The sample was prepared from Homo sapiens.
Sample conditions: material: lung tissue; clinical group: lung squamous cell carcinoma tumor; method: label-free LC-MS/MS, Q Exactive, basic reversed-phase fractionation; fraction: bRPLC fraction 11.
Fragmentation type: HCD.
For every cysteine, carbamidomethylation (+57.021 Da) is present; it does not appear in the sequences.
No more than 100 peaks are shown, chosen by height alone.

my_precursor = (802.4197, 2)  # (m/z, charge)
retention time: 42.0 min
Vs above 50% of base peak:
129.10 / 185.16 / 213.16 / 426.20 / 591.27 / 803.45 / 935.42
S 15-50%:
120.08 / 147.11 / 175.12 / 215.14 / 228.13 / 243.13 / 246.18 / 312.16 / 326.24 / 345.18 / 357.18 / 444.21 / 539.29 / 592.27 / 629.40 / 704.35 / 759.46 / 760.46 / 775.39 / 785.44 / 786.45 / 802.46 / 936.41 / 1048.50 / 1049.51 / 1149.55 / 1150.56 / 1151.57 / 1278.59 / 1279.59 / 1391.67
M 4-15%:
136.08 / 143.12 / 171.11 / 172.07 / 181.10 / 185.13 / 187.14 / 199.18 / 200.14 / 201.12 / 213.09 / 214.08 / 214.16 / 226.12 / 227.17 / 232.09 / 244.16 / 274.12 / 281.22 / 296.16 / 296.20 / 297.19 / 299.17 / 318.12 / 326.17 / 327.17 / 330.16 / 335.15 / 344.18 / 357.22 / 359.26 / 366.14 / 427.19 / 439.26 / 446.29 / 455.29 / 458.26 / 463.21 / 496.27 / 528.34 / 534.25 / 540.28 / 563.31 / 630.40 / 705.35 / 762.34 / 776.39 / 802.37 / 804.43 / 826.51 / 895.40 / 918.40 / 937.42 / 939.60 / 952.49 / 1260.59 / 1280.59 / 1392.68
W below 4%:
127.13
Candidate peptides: {"VLIETLCALGAQCR": "99%"}
Error: +1.7 ppm; Source protein: S-adenosylhomocysteine hydrolase-like protein 1 (AHCYL1, O43865); Species: Homo sapiens; Precursor neutral mass: 1602.825 Da; Order taken from the database: V1-L2
Peaks accounted for:
- 175.12: y1
- 335.15: y2
- 463.21: y3
- 534.25: y4
- 591.27: y5
- 704.35: y6
- 775.39: y7
- 935.42: y8
- 1048.50: y9
- 1149.55: y10
- 1278.59: y11
- 1391.67: y12
- 213.16: b2
- 326.24: b3
- 455.29: b4
- 318.12: y2-NH3
- 1260.59: y11-H2O
- 185.16: a2
- 143.12: LG-CO internal
- 171.11: LG internal
- 185.13: AL internal
- 187.14: TL-CO internal
- 199.18: LI-CO internal
- 215.14: TL internal
- 227.17: LI internal
- 243.13: IE internal
- 274.12: LC internal
- 326.17: IET-H2O internal
- 344.18: IET internal
- 214.16: b2 M+1
- 592.27: y5 M+1
- 705.35: y6 M+1
- 776.39: y7 M+1
- 936.41: y8 M+1
- 937.42: y8 M+2
- 1049.51: y9 M+1
- 1150.56: y10 M+1
- 1151.57: y10 M+2
- 1279.59: y11 M+1
- 1280.59: y11 M+2
- 1392.68: y12 M+1